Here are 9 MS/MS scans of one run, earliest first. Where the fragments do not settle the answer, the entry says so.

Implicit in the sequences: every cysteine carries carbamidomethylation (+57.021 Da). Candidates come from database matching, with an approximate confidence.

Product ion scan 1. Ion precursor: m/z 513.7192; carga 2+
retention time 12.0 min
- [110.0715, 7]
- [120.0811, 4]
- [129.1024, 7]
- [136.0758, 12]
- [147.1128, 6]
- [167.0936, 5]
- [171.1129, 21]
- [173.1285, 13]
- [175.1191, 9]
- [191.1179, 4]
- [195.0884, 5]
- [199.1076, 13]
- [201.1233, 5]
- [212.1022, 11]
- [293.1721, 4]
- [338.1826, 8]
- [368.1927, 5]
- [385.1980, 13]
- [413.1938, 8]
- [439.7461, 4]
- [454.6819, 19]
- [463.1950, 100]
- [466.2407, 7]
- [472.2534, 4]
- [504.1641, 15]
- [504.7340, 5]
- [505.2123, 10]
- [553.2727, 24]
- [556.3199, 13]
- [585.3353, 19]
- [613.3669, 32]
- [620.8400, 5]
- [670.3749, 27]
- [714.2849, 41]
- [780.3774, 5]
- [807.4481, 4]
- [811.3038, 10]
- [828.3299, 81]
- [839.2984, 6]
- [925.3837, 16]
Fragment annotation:
m/z 175.1191: y1 +R
m/z 338.1826: y2 +Y
m/z 466.2407: y3 +Q
m/z 553.2727: y4 +S
m/z 828.3299: y6 +N(+0.98)C
m/z 925.3837: y7 +P
m/z 463.1950: y7 2+
m/z 199.1076: b2 +TP
m/z 811.3038: y6-NH3
m/z 454.6819: y7-NH3 2+
m/z 171.1129: a2
m/z 136.0758: Y immonium
Assignment: TPN(+0.98)CSQYR (90%)
Modifications: deamidation on N3
Explained intensity: 53%
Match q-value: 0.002
Order not fixed by the main ion series: N3-C4

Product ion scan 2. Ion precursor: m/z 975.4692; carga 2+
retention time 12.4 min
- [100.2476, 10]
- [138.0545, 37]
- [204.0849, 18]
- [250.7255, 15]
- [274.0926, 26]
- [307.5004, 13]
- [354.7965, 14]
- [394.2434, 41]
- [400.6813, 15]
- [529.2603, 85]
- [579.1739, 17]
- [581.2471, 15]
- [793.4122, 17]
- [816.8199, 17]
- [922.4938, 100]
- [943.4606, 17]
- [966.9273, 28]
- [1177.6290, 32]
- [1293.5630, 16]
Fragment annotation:
m/z 529.2603: y5
m/z 922.4938: y9
m/z 1177.6290: y12 +PSA
m/z 1293.5630: b13
m/z 394.2434: internal PPAK
Assignment: NTNNNQSPSAPPAKPPSTQ (60%)

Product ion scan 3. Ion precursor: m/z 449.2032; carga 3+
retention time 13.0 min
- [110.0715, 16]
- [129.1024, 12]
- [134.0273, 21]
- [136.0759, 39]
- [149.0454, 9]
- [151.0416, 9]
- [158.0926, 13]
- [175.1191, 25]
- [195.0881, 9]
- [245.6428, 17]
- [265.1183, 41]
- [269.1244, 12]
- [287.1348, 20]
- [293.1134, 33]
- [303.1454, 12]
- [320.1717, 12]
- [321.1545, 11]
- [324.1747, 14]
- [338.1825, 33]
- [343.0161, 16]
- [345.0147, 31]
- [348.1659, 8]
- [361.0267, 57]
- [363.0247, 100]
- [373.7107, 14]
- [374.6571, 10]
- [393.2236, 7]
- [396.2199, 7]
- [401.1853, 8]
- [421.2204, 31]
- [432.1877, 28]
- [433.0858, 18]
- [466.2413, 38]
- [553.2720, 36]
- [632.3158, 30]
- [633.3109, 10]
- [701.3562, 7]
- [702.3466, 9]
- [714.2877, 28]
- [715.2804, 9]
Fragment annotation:
m/z 175.1191: y1 +R
m/z 338.1825: y2 +Y
m/z 466.2413: y3 +Q
m/z 553.2720: y4 +S
m/z 320.1717: b2 +YR
m/z 421.2204: b3 +T
m/z 158.0926: y1-NH3
m/z 321.1545: y2-NH3
m/z 303.1454: b2-NH3
m/z 393.2236: a3
m/z 136.0759: Y immonium
Assignment: YRTPN(+0.98)CSQYR (65%) or YRTPNCSQ(+0.98)YR (30%)
Same sequence; the site is what is uncertain.

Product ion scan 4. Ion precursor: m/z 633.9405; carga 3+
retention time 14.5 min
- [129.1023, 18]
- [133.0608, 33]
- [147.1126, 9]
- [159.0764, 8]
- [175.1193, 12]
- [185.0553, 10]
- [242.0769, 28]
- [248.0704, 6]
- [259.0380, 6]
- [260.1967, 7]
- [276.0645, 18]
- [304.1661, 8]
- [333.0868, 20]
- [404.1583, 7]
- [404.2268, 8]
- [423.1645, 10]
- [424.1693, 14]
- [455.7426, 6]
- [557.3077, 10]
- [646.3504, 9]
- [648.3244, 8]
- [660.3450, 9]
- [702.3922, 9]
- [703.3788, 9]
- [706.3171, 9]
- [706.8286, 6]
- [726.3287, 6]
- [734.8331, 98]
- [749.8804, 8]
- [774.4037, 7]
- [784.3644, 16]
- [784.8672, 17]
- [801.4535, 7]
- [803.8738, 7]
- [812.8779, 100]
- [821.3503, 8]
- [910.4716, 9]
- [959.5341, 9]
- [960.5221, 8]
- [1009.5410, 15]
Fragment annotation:
m/z 175.1193: y1 +R
m/z 404.2268: y3 +TQ
m/z 821.3503: y7
m/z 706.3171: y12 2+
m/z 734.8331: y13 2+ +G
m/z 784.3644: y14 2+ +V
m/z 812.8779: y15 2+ +G
m/z 276.0645: b2 +DC
m/z 333.0868: b3 +G
m/z 726.3287: y13-NH3 2+
m/z 803.8738: y15-H2O 2+
m/z 248.0704: a2
m/z 159.0764: internal GT
m/z 304.1661: internal VGF
m/z 784.8672: y14 2+ 13C
Assignment: DCGVGFREGTCGAQ(+0.98)TQR (65%) or DCGVGFREGTCGAQTQ(+0.98)R (10%)
Same sequence; the site is what is uncertain.

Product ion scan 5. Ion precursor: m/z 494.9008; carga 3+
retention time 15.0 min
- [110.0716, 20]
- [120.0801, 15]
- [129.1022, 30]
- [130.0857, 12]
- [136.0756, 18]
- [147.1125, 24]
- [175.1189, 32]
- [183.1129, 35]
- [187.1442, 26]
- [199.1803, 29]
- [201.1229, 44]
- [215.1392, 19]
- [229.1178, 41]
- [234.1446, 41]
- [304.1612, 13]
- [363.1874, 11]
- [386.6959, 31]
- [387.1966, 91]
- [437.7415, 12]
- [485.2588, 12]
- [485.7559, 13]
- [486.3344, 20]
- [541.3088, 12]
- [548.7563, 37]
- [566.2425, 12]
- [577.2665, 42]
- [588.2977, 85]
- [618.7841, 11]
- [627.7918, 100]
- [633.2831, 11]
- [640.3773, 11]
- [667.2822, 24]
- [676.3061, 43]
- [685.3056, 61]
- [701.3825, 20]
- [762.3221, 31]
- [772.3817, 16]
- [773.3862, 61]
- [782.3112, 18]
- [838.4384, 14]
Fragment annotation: -
Assignment: unknown

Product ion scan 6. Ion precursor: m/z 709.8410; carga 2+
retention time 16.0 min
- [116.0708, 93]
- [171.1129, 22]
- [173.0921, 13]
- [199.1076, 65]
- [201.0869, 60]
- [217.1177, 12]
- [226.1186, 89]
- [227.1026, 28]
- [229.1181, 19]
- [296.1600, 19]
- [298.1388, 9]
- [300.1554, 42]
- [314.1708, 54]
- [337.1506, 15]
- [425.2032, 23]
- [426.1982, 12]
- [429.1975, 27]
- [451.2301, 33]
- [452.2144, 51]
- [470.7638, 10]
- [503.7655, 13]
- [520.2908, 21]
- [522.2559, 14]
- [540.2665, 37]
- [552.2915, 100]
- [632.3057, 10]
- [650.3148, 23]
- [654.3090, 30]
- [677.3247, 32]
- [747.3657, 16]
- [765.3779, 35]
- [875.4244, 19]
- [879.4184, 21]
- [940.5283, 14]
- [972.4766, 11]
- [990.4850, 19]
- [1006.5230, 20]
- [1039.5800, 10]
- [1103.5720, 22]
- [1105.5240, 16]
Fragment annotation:
m/z 116.0708: y1 +P
m/z 217.1177: y2 +T
m/z 314.1708: y3 +P
m/z 540.2665: y5 +PE
m/z 765.3779: y7 +PQ
m/z 990.4850: y9 +PQ
m/z 201.0869: b2 +AE
m/z 300.1554: b3 +V
m/z 429.1975: b4 +E
m/z 654.3090: b6 +PQ
m/z 879.4184: b8 +PQ
m/z 1105.5240: b10 +PE
m/z 199.1076: y2-H2O
m/z 296.1600: y3-H2O
m/z 425.2032: y4-H2O
m/z 522.2559: y5-H2O
m/z 650.3148: y6-H2O
m/z 747.3657: y7-H2O
m/z 875.4244: y8-H2O
m/z 972.4766: y9-H2O
m/z 173.0921: a2
m/z 226.1186: internal PQ
m/z 227.1026: internal EP
m/z 229.1181: internal EV
m/z 451.2301: internal PQPQ
m/z 452.2144: internal EPQP
m/z 677.3247: internal PQPQPE
Assignment: AEVEPQPQPEPTP (99%)
Modifications: none
Explained intensity: 76%
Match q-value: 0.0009
Order not fixed by the main ion series: A1-E2, P5-Q6, P7-Q8, P9-E10

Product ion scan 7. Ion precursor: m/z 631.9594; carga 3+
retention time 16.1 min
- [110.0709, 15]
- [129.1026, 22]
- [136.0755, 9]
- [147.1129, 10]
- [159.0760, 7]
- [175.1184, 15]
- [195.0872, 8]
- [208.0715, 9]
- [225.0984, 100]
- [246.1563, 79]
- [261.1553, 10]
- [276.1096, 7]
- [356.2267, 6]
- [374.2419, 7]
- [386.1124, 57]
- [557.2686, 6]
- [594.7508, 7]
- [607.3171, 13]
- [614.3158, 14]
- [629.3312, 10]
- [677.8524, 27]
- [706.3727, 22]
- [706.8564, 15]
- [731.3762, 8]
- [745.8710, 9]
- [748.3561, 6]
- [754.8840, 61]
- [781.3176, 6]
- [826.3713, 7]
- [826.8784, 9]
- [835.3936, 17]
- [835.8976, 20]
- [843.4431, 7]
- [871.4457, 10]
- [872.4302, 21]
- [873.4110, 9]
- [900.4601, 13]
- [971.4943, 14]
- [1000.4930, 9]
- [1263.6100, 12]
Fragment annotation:
m/z 175.1184: y1 +R
m/z 246.1563: y2 +A
m/z 607.3171: y5 +VFD
m/z 843.4431: y7 +HV
m/z 900.4601: y8 +G
m/z 971.4943: y9 +A
m/z 706.8564: y14 2+
m/z 835.3936: y16 2+ +CP
m/z 225.0984: b2 +SH
m/z 594.7508: b12 2+
m/z 826.3713: y16-H2O 2+
m/z 826.8784: y16-NH3 2+
m/z 159.0760: internal GT
m/z 195.0872: internal GH
m/z 110.0709: H immonium
m/z 835.8976: y16 2+ 13C
Assignment: SHCPGPGTQ(+0.98)AGHVVFDAR (25%)

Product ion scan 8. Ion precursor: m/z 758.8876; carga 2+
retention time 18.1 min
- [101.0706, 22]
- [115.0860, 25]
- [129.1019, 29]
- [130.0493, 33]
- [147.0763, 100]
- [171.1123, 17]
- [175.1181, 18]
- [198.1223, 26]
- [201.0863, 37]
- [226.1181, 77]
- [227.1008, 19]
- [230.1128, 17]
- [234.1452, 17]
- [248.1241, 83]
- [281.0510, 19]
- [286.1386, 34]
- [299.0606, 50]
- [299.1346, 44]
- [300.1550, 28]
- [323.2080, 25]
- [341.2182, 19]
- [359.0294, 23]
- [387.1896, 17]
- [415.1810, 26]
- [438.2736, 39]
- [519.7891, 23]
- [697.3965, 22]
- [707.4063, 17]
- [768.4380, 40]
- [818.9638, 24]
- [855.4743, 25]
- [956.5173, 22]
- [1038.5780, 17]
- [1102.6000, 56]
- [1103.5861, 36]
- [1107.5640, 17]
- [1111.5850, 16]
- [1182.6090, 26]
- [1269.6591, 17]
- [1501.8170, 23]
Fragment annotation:
m/z 147.0763: y1 +Q
m/z 248.1241: y2 +T
m/z 1102.6000: y10
m/z 171.1123: b2 +IG
m/z 286.1386: b3 +D
m/z 415.1810: b4 +E
m/z 1111.5850: b10
m/z 1182.6090: b11 +A
m/z 1269.6591: b12 +S
m/z 130.0493: y1-NH3
m/z 230.1128: y2-H2O
m/z 387.1896: a4
m/z 323.2080: internal PPK
m/z 101.0706: Q immonium
Assignment: IGDEPPKVFQASTQ (99%)
Modifications: none
Explained intensity: 40%
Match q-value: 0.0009
Order not fixed by the main ion series: I1-G2, P5-Q10

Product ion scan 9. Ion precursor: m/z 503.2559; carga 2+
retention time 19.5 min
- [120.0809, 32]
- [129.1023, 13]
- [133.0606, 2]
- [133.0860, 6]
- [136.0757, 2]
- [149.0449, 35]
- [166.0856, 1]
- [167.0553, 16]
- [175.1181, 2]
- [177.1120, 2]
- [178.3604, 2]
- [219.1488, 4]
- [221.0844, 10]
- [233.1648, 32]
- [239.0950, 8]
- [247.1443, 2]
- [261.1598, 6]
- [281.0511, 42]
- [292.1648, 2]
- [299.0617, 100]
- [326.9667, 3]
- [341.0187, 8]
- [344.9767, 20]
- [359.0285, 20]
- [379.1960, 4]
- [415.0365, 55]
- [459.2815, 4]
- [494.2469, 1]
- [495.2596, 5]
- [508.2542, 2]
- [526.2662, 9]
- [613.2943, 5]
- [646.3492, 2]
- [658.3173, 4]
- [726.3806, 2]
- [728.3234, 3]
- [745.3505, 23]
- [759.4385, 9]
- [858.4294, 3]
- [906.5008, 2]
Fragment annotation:
m/z 133.0606: y1 +N
m/z 495.2596: y4 +KFS
m/z 658.3173: y5 +Y
m/z 745.3505: y6 +S
m/z 858.4294: y7 +L
m/z 261.1598: b2 +FL
m/z 728.3234: y6-NH3
m/z 233.1648: a2
m/z 494.2469: prec-H2O 2+
m/z 379.1960: internal SYK
m/z 526.2662: internal SYKF
m/z 120.0809: F immonium
m/z 136.0757: Y immonium
Assignment: FLSYKFSN (90%)
Modifications: none
Explained intensity: 25%
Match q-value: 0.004
Order not fixed by the main ion series: K5-S7

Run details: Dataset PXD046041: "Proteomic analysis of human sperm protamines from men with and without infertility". Sample from Homo sapiens. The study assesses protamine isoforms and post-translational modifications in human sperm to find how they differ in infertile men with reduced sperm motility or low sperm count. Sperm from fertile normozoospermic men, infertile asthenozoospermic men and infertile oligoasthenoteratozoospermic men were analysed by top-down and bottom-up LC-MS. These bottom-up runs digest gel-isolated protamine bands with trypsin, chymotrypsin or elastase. The sample: material: sperm; extract: acid-extracted protamines, gel bands of protamine 1 and 2. For digestion, trypsin was used. Tandem mass spectra were obtained on Orbitrap Fusion Lumos.